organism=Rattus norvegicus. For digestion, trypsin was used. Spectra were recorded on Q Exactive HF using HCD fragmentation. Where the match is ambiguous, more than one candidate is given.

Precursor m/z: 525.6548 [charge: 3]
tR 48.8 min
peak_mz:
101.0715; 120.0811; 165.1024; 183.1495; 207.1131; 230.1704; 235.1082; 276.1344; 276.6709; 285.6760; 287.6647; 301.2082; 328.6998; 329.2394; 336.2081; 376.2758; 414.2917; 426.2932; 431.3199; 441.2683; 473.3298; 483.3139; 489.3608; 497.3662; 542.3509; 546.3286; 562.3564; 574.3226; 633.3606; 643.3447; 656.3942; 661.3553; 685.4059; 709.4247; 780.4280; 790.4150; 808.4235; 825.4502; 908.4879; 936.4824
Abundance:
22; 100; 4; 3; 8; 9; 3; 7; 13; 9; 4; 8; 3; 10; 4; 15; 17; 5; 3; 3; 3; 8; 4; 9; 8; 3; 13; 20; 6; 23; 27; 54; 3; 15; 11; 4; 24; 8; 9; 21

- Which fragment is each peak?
  376.28 = y1 +K[+229.1629], 562.36 = y2 +W, 709.42 = y3 +F, 414.29 = b2 +[+229.1629]-LA, 542.35 = b3 +Q, 656.39 = b4 +N, 101.07 = immonium Q, 120.08 = immonium F, 230.17 = whole tag

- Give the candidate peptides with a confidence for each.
  [+229.1629]-LAQNPLFWK[+229.1629]
ID confidence: secure

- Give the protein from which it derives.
  Protein Hikeshi (Hikeshi, Q5M808), residues 188 to 196; number of other genes with the same peptide: 1.

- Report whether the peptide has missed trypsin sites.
  It has none.